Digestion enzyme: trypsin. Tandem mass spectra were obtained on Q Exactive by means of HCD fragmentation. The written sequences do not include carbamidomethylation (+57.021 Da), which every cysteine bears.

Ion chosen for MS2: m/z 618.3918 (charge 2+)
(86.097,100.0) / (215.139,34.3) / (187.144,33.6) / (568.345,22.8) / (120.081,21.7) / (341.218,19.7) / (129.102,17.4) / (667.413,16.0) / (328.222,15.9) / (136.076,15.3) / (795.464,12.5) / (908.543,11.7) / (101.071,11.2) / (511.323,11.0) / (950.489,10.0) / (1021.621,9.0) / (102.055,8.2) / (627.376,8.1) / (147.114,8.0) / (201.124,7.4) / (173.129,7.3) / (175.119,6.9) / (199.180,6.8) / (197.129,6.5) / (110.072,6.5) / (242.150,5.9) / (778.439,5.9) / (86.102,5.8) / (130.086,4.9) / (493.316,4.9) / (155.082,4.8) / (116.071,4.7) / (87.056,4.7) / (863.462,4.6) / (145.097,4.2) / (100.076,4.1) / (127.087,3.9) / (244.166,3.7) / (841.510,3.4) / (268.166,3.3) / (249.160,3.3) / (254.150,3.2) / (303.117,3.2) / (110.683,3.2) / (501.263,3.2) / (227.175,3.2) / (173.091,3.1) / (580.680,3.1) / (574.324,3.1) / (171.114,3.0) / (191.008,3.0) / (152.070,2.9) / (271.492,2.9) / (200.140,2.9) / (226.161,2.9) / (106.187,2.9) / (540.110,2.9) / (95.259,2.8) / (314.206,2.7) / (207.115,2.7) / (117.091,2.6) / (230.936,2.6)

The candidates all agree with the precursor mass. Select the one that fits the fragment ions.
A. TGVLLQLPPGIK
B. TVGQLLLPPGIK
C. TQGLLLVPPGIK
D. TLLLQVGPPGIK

D. In terms of matched b and y ions, the counts are 2 for A, 3 for B, 2 for C and 9 for D.

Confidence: almost certain, 99%
Assigned peaks: 86.097 is imm. L/I | 215.139 is b2 | 187.144 is a2 | 568.345 is y6 | 341.218 is int. LQV | 129.102 is y1-H2O | 667.413 is y7 | 328.222 is b3 | 795.464 is y8 | 908.543 is y9 | 101.071 is imm. Q | 511.323 is y5 | 1021.621 is y10 | 147.114 is y1 | 199.180 is int. LL-CO | 197.129 is b2-H2O | 242.150 is int. LQ | 778.439 is y8-NH3 | 130.086 is y1-NH3 | 155.082 is int. GP | 127.087 is int. GP-CO | 268.166 is int. PGI | 254.150 is int. VGP | 227.175 is int. LL | 171.114 is int. GI